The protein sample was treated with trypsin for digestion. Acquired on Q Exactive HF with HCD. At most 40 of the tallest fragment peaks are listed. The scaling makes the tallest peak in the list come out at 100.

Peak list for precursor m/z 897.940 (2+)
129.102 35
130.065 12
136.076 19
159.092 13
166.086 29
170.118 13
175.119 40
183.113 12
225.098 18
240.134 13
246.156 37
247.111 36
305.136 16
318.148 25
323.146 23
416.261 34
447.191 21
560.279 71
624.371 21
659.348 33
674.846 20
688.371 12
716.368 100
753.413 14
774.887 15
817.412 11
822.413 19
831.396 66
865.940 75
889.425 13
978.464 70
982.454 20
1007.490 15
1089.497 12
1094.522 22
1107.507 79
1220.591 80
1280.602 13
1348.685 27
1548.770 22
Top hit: VM[Oxidation]AEKLEFN[Deamidated]GQDLQR, 99%
Modified residues: oxidation on M2 and deamidation on N9; Explained intensity: 68%; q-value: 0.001; Measured neutral mass: 1793.865 Da; Order taken from the database: V1-M2, Q11-D12, L13-Q14
Peak labels: 175.119 [y1] | 183.113 [b2-CH4SO] | 247.111 [b2] | 318.148 [b3] | 416.261 [y3] | 447.191 [b4] | 624.371 [b6-CH4SO] | 659.348 [y5] | 674.846 [y11²⁺] | 688.371 [b6] | 716.368 [y6] | 753.413 [b7-CH4SO] | 774.887 [y13²⁺] | 817.412 [b7] | 831.396 [y7] | 865.940 [p-CH4SO²⁺] | 889.425 [p-NH3²⁺] | 978.464 [y8] | 1089.497 [y9-H2O] | 1107.507 [y9] | 1220.591 [y10] | 1348.685 [y11] | 1548.770 [y13]